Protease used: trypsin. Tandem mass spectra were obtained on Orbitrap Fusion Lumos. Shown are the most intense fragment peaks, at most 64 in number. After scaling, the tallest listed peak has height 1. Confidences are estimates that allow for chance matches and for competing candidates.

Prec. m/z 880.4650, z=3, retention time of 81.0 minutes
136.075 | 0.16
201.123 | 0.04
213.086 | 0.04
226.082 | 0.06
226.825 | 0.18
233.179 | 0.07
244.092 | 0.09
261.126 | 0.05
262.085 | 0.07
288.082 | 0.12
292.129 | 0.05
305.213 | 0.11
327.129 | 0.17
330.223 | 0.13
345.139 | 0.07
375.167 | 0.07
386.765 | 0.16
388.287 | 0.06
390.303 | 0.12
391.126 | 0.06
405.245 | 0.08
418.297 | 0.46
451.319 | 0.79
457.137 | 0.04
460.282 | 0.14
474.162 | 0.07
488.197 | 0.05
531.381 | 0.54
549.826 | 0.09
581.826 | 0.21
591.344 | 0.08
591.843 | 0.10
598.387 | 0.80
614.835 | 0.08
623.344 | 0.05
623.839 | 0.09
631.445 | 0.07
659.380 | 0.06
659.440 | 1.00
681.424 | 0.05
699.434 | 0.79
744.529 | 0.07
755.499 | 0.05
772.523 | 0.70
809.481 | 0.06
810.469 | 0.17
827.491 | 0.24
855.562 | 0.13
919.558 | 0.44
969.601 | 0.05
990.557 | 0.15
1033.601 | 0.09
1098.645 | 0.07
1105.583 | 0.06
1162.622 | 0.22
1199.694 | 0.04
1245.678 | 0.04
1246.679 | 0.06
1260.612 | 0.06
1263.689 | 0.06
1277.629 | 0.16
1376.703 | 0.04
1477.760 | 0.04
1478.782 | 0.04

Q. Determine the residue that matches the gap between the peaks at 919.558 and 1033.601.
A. The separation is 114.043, consistent with asparagine (N) at residue mass 114.043.

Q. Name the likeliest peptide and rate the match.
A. [TMTpro]-LIQLM[Oxidation]NETVDGDYQTFK[TMTpro] (99%)

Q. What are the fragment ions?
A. y1 451.319; y2 598.387; y3 699.434; y4 827.491; y5 990.557; y6 1105.583; y8 1277.629; y9 1376.703; b1 418.297; b2 531.381; b3 659.440; b4 772.523; b5 919.558; b6 1033.601; b8 1263.689; y3-H2O 681.424; y4-H2O 809.481; y4-NH3 810.469; y4-H2O^2 405.245; y8-NH3 1260.612; b4-NH3 755.499; b5-CH4SO 855.562; b6-CH4SO 969.601; b7-CH4SO 1098.645; b8-CH4SO 1199.694; b8-H2O 1245.678; a1 390.303; a3 631.445; a4 744.529; internal-TV 201.123; internal-NE-H2O 226.082; internal-NE 244.092; internal-LM[Oxidation] 261.126; internal-M[Oxidation]N 262.085; internal-DGD 288.082; internal-YQ 292.129; internal-NET-H2O 327.129; internal-NET 345.139; internal-LM[Oxidation]N 375.167; internal-M[Oxidation]NE 391.126; imm. Y 136.075; cleaved tag 305.213; b8-H2O 13C 1246.679